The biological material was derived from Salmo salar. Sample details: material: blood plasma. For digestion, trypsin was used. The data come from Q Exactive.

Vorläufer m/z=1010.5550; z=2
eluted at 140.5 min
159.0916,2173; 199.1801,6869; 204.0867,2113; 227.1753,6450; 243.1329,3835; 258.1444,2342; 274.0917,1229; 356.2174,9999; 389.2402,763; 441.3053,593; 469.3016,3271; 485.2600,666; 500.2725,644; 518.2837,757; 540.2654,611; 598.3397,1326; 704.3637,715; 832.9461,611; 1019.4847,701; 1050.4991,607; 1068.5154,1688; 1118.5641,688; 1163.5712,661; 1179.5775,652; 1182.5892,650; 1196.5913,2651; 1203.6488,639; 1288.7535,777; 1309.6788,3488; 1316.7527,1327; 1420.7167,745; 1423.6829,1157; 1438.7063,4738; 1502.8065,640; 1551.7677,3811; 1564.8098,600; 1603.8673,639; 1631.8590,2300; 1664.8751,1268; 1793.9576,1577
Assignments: -
Candidate peptides: no confident match
Observed mass: 2019.095 Da